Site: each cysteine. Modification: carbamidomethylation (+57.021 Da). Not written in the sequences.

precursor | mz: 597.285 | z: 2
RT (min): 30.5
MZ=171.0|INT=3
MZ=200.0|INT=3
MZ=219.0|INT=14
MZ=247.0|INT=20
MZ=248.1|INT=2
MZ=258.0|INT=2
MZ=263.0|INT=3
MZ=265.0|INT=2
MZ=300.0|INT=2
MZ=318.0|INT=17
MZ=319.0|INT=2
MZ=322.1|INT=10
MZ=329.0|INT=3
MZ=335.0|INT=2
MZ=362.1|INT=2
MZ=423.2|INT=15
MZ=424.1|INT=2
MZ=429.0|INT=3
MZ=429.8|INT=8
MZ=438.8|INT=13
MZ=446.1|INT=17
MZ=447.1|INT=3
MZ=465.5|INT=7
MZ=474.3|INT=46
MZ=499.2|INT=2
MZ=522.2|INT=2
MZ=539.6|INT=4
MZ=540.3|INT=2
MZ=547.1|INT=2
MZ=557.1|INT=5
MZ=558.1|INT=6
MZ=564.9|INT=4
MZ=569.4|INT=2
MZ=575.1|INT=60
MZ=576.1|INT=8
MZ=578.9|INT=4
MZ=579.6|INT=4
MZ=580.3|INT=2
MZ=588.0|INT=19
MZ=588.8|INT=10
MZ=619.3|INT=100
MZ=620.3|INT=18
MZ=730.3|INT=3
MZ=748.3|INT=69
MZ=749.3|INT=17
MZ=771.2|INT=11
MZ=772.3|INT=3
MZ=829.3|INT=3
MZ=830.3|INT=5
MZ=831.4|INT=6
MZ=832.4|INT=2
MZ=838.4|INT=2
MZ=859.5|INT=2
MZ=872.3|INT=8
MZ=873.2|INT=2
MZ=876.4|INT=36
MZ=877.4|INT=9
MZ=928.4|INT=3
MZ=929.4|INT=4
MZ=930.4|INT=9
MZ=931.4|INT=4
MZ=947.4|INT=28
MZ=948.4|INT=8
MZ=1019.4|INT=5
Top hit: DMAQEPVTFR (confident)
Modifications: none | Elemental formula: C51H80N14O17S | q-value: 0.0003 | Stretches of unproven order: D1-M2
Peak annotations:
a2	219.0
b2	247.0
b3-H2O	300.0
b3	318.0
y2	322.1
y3	423.2
y3 13C	424.1
y7-H2O 2+	429.8
y7 2+	438.8
b4	446.1
b4 13C	447.1
y8 2+	474.3
y4	522.2
a5	547.1
b5-H2O	557.1
b5-NH3	558.1
b5	575.1
b5 13C	576.1
parent-H2O 2+	588.0
y5	619.3
y5 13C	620.3
y6-H2O	730.3
y6	748.3
y6 13C	749.3
b7	771.2
b7 13C	772.3
b8	872.3
b8 13C	873.2
y7	876.4
y7 13C	877.4
y8-H2O	929.4
y8-NH3	930.4
y8-NH3 13C	931.4
y8	947.4
y8 13C	948.4
b9	1019.4

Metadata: Conditions of this sample: run type: standard; material: synthetic tryptic peptide pool. Tandem mass spectra were obtained on Orbitrap Fusion ETD by means of CID fragmentation. The fragment scans are low resolution (about ±0.5 m/z). Material: synthetic peptides.